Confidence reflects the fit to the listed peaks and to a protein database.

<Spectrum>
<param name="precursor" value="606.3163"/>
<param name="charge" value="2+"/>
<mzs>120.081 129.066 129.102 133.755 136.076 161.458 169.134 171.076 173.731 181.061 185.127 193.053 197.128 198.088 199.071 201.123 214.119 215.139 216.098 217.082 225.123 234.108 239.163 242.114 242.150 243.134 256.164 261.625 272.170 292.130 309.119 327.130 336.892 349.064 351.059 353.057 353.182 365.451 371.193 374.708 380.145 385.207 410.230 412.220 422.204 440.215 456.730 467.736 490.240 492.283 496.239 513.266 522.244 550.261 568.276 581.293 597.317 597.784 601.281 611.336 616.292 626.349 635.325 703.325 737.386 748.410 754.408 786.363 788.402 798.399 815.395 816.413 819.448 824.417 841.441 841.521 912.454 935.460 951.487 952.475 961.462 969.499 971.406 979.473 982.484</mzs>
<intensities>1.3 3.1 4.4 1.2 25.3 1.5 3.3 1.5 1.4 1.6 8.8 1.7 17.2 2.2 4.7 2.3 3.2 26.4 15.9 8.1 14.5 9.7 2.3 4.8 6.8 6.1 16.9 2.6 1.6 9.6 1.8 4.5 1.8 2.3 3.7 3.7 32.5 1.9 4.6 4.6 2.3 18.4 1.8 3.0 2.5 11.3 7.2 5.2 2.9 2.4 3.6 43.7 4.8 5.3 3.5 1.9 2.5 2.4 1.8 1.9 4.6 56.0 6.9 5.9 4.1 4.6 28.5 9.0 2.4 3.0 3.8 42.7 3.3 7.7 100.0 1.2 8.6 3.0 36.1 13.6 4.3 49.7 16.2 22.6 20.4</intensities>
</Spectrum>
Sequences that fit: {"ELQSQIQEAR[+10.0083]": "almost certain"}
Theoretical neutral mass: 1210.6181 Da
Mass error: -0.1 ppm
Explained intensity: 60%
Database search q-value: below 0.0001
Observed mass: 1210.618 Da
Assigned peaks: y1+ (185.127); y2+ (256.164); y3+ (385.207); y4+ (513.266); y5+ (626.349); y6+ (754.408); y7+ (841.441); y8+ (969.499); b2+ (243.134); b3+ (371.193); y4-NH3+ (496.239); y6-NH3+ (737.386); y7-NH3+ (824.417); y7-H2O++ (412.220); y8-H2O+ (951.487); y8-NH3+ (952.475); b2-H2O+ (225.123); b3-H2O+ (353.182); b4-H2O+ (440.215); b5-H2O+ (568.276); a2+ (215.139); parent-H2O++ (597.317); int QS-H2O (198.088); int QS (216.098); int LQ (242.150)

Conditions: Material from Homo sapiens was analysed. The sample: strain: Jurkat T cells with heavy-labelled Raji B cells; material: PD-1-OST affinity-purified complexes from cell lysate; extract: Strep-Tactin affinity purification. The proteins were cleaved with trypsin. The measurements were made on Orbitrap Fusion Lumos. Multiply charged fragments may be listed at their singly charged m/z, since the data were charge-deconvoluted.